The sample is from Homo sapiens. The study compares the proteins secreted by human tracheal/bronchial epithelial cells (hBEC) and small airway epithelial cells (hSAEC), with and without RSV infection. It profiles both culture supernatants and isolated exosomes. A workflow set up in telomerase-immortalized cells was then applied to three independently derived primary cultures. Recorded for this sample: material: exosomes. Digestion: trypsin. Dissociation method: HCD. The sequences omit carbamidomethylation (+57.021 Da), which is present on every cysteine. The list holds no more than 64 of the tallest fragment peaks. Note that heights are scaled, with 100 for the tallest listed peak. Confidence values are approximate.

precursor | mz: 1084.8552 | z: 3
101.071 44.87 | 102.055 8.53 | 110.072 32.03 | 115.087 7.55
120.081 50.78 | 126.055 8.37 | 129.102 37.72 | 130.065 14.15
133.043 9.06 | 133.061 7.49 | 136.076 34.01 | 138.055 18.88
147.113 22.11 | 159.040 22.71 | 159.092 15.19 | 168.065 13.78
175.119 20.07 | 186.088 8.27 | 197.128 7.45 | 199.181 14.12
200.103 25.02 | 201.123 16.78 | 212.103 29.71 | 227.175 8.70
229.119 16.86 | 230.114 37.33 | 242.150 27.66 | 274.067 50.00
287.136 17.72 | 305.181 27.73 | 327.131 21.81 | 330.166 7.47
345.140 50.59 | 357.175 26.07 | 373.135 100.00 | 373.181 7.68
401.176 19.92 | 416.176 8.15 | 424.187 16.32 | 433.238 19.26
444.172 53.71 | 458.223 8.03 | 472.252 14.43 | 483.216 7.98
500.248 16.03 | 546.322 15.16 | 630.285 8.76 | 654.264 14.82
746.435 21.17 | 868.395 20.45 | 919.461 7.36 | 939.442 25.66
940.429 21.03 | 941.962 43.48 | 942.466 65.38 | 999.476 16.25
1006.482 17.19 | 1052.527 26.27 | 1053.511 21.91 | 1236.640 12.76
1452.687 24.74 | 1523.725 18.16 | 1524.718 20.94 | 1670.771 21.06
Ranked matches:
1. [Carbamyl]-DDVAQTDLLQIDPNFGSKEDFDSLLQSAK | probable, 90%
Modifications: carbamylation on the N-terminus | Molecular formula: C140H218N36O53 | Error: -1.0 ppm | Share of listed intensity explained: 52% | Bond coverage: 11 of 28 | Taxon: Homo sapiens | Measured neutral mass: 3251.544 Da
Annotation:
101.071,immonium Q
102.055,immonium E
120.081,immonium F
129.102,y1-18
147.113,y1
159.040,b1
201.123,y2-17
274.067,b2
287.136,int. QSA
305.181,y3
327.131,int. DPN
330.166,int. TDL
345.140,a3
357.175,int. QID
373.135,b3
416.176,a4
433.238,y4
444.172,b4
458.223,int. QTDL
546.322,y5
746.435,y7
941.962,y17^2
942.466,y17^2 iso1
999.476,y18^2